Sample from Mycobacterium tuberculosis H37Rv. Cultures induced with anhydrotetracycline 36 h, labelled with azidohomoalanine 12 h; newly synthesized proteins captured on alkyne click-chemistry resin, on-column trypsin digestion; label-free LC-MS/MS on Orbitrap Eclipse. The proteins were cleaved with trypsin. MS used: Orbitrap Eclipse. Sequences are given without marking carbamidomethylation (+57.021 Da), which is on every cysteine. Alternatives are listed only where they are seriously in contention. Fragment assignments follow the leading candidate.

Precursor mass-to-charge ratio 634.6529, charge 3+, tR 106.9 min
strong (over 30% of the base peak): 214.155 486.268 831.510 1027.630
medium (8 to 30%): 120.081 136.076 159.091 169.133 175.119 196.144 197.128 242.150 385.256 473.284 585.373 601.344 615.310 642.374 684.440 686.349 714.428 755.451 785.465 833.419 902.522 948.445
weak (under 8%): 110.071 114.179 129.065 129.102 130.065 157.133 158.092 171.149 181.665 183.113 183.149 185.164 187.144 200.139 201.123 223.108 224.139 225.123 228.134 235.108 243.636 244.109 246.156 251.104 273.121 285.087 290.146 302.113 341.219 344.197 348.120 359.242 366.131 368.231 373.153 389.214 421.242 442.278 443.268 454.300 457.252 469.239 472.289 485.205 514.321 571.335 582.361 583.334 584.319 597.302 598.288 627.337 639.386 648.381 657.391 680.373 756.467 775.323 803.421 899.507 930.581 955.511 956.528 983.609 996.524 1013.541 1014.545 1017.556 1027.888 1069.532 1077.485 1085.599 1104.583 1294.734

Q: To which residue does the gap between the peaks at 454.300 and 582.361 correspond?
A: gap=128.061; residue=glutamine (Q); residue mass=128.059

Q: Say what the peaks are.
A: imm F (120.08); y1-17 (158.09); imm W (159.09); y1 (175.12); a2 (200.14); b2 (228.13); y4^2 (243.64); y2-17 (273.12); y2 (290.15); b3 (341.22); y3 (389.21); b4 (454.30); y4-17 (469.24); y4 (486.27); b5 (582.36); y5-18 (597.30); y5-17 (598.29); y5 (615.31); b6 (639.39); y6 (686.35); y7 (833.42); y8 (948.45); b9 (1069.53); y9 (1077.49)

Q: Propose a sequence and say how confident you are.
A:
1. QVLLQGWEDFAEPVDR: very high
Probable co-eluting peptide: WDATATELNNALQNLAR (3+, m/z 634.32): y2 (246.16); b2 (302.11); y3 (359.24); b3 (373.15); y4 (473.28); y5 (601.34); y6 (714.43); b7 (775.32); y7 (785.47); y8 (899.51)